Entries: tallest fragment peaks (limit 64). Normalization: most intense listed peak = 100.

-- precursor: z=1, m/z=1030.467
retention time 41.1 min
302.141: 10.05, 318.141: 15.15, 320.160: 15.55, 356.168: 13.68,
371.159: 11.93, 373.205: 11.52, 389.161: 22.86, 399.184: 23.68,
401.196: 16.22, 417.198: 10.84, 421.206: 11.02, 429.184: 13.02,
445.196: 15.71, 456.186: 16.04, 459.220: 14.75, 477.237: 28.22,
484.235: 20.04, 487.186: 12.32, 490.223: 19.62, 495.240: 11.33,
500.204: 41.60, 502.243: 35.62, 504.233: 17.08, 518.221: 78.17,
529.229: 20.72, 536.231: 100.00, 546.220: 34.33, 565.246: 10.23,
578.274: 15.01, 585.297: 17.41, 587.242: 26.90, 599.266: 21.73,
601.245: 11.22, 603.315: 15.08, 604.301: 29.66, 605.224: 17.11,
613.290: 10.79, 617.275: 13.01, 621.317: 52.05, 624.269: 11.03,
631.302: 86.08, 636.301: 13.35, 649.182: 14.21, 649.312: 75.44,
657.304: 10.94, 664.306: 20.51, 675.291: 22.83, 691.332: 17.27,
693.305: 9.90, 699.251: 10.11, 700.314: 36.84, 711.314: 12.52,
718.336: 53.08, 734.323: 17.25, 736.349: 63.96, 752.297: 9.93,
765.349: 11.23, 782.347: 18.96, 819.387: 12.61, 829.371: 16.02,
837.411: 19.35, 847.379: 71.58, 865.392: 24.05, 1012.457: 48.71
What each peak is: 495.24 = y_4; 711.31 = y_6 +TD; 782.35 = y_7 +A; 320.16 = b_3 +FTA; 421.21 = b_4 +T; 536.23 = b_5 +D; 649.31 = b_6 +L; 736.35 = b_7 +S; 865.39 = b_8 +E; 477.24 = y_4-18; 693.31 = y_6-18; 518.22 = b_5-18; 631.30 = b_6-18; 718.34 = b_7-18; 847.38 = b_8-18; 621.32 = a_6; 1012.46 = precursor-18; 389.16 = internal TATD; 401.20 = internal ATDL; 417.20 = internal TDLS; 445.20 = internal DLSE
Peptide matches:
1. FTATDLSEF, probability 99%
PTMs: none | Elemental formula: C47H67N9O17 | Monoisotopic mass: 1029.4655 Da | Explained intensity: 52% | Backbone bonds with an ion: 7 of 8 | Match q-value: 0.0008 | Protein match: 3-ketoacyl-CoA thiolase, mitochondrial (ACAA2, P42765) | Location: 27-35 | Order not fixed by the main ion series: F1-T2

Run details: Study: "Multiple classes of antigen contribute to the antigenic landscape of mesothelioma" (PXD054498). The material is from Homo sapiens. Sample conditions: material: pleural effusion cells; clinical group: epithelioid malignant pleural mesothelioma; extract: HLA class I peptides (W6/32 immunoprecipitation). Enzyme field: none; sample not digested. Which instrument? Bruker Daltonics timsTOF series.